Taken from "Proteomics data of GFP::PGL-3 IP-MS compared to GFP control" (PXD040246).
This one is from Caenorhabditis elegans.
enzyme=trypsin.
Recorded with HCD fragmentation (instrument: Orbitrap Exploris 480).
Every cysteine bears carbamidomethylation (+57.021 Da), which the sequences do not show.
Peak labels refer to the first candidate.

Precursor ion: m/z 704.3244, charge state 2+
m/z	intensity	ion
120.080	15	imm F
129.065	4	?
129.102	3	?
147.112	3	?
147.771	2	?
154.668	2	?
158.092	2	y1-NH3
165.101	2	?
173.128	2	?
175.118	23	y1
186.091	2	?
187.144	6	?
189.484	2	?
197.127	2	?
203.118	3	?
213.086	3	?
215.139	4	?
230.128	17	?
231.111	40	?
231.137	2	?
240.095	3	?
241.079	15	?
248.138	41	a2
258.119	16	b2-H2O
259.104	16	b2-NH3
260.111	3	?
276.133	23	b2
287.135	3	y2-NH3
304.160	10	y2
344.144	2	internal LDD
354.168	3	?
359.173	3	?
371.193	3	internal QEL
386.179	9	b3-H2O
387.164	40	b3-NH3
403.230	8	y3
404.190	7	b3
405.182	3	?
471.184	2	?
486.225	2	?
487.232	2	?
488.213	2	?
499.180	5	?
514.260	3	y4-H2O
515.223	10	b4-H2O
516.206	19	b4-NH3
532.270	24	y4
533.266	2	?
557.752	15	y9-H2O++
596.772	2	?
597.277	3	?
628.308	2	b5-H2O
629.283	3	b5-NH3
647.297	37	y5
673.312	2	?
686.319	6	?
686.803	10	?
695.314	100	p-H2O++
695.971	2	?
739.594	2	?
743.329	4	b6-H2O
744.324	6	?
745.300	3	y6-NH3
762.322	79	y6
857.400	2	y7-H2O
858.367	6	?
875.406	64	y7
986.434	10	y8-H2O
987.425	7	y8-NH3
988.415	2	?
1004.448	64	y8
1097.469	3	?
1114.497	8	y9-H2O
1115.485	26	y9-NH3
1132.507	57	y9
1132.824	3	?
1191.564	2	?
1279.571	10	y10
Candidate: QFQELDDEVER
Match confidence: 0.99
Other contenders: none close
Monoisotopic mass: 1406.6314 Da
Precursor mass error: +2.0 ppm
Explained intensity: 80%
Bonds covered: 10 of 10
Measured neutral mass: 1406.634 Da
Stretches of unproven order: none